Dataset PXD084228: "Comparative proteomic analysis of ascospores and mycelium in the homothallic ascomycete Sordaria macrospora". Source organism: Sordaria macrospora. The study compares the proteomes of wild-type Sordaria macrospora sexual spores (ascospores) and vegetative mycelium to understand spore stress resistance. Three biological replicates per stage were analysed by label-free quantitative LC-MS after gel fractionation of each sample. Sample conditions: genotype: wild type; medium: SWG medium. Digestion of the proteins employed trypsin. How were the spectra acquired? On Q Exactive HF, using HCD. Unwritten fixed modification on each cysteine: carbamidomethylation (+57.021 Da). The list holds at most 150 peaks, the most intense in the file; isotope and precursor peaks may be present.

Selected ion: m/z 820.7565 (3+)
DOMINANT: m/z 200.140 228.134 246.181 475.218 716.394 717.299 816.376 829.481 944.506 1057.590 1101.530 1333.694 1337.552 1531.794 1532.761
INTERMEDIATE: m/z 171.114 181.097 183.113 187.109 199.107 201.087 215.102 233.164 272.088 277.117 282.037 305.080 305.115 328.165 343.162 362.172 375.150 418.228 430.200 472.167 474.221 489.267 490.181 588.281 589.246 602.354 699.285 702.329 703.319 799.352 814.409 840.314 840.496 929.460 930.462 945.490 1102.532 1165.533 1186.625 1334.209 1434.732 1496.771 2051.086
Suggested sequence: NIDSSAEVIPTFEIDLNLAGDVK, confident, 99%
PTMs: none | Calculated mass: 2459.2431 Da | Error: +1.8 ppm | Explained intensity: 67% | Source protein: glutamate--tRNA ligase (SMACR_05130, A0A8S8ZMM9) | Position in protein: 493-515 | Residues the ladder does not order: N1-I2, S5-E7, G20-D21, V22-K23
Fragment matches: 171.114 int PT-CO, 181.097 int PT-H2O, 187.109 int DV-CO, 199.107 int PT, 200.140 a2, 201.087 int AE, 215.102 int DV, 228.134 b2, 246.181 y2, 277.117 int FE, 343.162 b3, 375.150 int SSAE, 418.228 y4, 430.200 b4, 475.218 int PTFE, 489.267 y5, 602.354 y6, 699.285 b7-H2O, 716.394 y7, 717.299 b7, 799.352 b8-NH3, 816.376 b8, 829.481 y8, 929.460 b9, 930.462 b9 isotope, 944.506 y9, 1057.590 y10, 1186.625 y11, 1333.694 y12, 1434.732 y13, 1531.794 y14